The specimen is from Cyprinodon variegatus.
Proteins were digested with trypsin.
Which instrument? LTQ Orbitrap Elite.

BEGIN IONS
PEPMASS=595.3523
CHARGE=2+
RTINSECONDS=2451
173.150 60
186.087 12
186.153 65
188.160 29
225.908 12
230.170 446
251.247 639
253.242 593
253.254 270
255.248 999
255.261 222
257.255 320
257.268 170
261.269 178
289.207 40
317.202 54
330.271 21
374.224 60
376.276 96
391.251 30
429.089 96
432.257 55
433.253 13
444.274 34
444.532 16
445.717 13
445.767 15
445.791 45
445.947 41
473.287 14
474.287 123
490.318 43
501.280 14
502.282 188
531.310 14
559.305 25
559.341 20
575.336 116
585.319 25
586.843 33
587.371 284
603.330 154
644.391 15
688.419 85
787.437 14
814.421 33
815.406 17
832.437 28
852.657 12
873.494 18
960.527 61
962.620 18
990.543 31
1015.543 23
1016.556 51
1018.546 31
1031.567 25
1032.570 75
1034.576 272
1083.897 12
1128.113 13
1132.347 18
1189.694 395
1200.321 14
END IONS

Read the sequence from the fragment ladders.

Precursor neutral mass is 1188.690 Da (m/z 595.3523, charge state 2+).

y series from the C-terminal end, starting value H2O + H+ (19.018):
y1 376.276: +357.258 = K(+229.16)
y2 490.318: +114.042 = N
y3 587.371: +97.053 = P
y4 688.419: +101.048 = T
y6 873.494: +185.075 = perhaps A + N, or G + Q (order unknown)
Beyond the last y ion, up to the whole peptide (MH+): 316.20 = S with the terminal +229.16

b series, reading in from the N-terminus, initial value a proton (1.007):
b1 317.202: +316.195 = S with the terminal +229.16
b2 374.224: +57.022 = G
b3 502.282: +128.058 = Q
b4 603.330: +101.048 = T
b6 814.421: +211.091 = perhaps N + P (order unknown)
The gap from the last b ion to the whole peptide (MH+, less water) is 357.27, which corresponds to K(+229.16)

Peptide: [TMT6plex]-SGQTPNK[TMT6plex] | calculated mass: 1188.687 Da.

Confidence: secure, 99%
Fragment matches: 376.276 [y1], 490.318 [y2], 587.371 [y3], 688.419 [y4], 873.494 [y6], 317.202 [b1], 374.224 [b2], 502.282 [b3], 603.330 [b4], 814.421 [b6], 473.287 [y2-NH3], 585.319 [b4-H2O], 289.207 [a1], 474.287 [a3], 575.336 [a4], 586.843 [prec-NH3 2+], 1189.694 [prec], 230.170 [intact tag]